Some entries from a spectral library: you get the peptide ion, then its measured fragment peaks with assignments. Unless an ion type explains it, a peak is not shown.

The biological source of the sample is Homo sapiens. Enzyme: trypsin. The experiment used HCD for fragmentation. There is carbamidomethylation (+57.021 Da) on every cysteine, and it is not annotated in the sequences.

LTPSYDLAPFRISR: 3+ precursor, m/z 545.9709
136.077	7	imm Y
157.098	11	internal PS-CO
167.082	3	internal PS-H2O
175.120	8	y1+
185.093	14	internal PS
187.145	22	a2+
201.124	1	internal IS
215.140	13	b2+
366.132	5	internal SYD
375.238	3	y3+
379.720	7	y6-NH3++
388.234	6	y6++
392.183	1	internal YDL
423.752	11	y7++
463.183	10	internal PSYD
474.592	55	y12+++
480.295	58	y8++
537.810	22	y9++
619.341	46	y10++
653.852	7	y11-H2O++
662.857	95	y11++
702.376	6	y12-H2O++
702.879	8	y12-H2O++ M+1
711.384	100	y12++
758.435	12	y6-NH3+
761.908	3	y13++
775.460	3	y6+
829.470	5	y7-NH3+
846.497	1	y7+
942.560	2	y8-NH3+
1057.583	2	y9-NH3+
Probability: 99%

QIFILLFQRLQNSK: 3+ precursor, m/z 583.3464
101.071	5	a1+
120.081	79	imm F
129.102	20	y1-H2O+
147.113	16	y1+
199.181	17	internal IL-CO
214.155	82	a2+
224.140	17	b2-H2O+
225.124	5	b2-NH3+
227.177	12	internal IL
233.165	55	internal IF-CO
234.146	16	y2+
242.151	18	b2+
261.161	33	internal IF
348.190	9	y3+
371.212	5	b3-H2O+
372.198	10	b3-NH3+
510.782	27	y8++
567.324	59	y9++
577.342	71	parent-H2O+++
623.868	100	y10++
680.410	47	y11++
753.944	66	y12++
1133.640	18	y9+
1246.733	25	y10+
Probability: 99%

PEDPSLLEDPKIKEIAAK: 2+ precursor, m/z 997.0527
129.103	20	y1-H2O+
147.114	10	y1+
167.083	17	internal PS-H2O
185.093	9	internal PS
199.110	13	a2+
218.152	11	y2+
226.157	11	internal PK
227.104	20	b2+
280.168	28	internal PSL-H2O
289.189	23	y3+
298.178	28	internal PSL
339.241	6	internal PKI
342.132	97	b3+
402.275	18	y4+
411.264	16	internal PSLL
455.217	11	internal LEDP
508.209	6	b5-H2O+
513.309	8	y5-H2O+
526.217	9	b5+
531.318	15	y5+
540.305	12	internal PSLLE
596.380	6	internal PKIKE
611.310	13	b11++
621.290	12	b6-H2O+
639.303	28	b6+
655.335	48	internal PSLLED
659.416	17	y6+
709.465	26	internal PKIKEI
724.396	7	a7+
752.391	18	b7+
817.488	10	y15-H2O++
826.492	100	y15++
881.431	9	b8+
884.008	11	y16++
884.507	15	y16++ M+1
888.474	6	b16++
979.631	8	y9-H2O+
988.051	7	parent-H2O++
1112.680	23	y10+
1241.723	17	y11+
1242.716	18	y11+ M+1
1354.812	18	y12+
1651.991	7	y15+
1652.982	9	y15+ M+1
Probability: 98%